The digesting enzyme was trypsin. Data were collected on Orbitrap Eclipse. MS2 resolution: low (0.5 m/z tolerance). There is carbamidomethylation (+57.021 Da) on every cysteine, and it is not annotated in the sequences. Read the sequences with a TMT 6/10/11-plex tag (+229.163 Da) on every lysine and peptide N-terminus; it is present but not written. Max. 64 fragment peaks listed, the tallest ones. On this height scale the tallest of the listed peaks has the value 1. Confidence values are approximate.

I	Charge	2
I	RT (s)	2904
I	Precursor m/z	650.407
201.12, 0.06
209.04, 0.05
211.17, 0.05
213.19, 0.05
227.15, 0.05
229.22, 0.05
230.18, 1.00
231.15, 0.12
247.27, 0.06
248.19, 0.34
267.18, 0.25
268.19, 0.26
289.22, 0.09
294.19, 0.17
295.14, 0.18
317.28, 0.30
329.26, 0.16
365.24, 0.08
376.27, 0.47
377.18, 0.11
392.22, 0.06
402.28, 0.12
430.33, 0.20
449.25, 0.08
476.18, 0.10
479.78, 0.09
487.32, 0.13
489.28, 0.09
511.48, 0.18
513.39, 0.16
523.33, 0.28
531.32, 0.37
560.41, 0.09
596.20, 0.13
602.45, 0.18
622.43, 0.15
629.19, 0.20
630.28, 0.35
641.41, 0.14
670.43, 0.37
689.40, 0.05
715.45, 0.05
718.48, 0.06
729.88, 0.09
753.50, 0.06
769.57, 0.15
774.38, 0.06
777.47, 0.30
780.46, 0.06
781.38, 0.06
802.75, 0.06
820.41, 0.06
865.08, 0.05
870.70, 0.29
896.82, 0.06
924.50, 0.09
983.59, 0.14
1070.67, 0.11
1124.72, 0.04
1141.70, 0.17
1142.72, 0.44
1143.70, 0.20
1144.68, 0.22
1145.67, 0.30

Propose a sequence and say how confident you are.
SITVFFK
Reliability: 99%
Other candidates: none

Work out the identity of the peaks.
376.27 = y1, 523.33 = y2, 670.43 = y3, 769.57 = y4, 983.59 = y6, 317.28 = b1, 430.33 = b2, 531.32 = b3, 630.28 = b4, 777.47 = b5, 924.50 = b6, 513.39 = b3-H2O, 289.22 = a1, 402.28 = a2, 602.45 = a4, 641.41 = prec-H2O++, 377.18 = y1 13C

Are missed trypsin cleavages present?
None.

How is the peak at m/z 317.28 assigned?
You are looking at b1 at m/z 317.28, which corresponds to the first residue (S), charge 1+.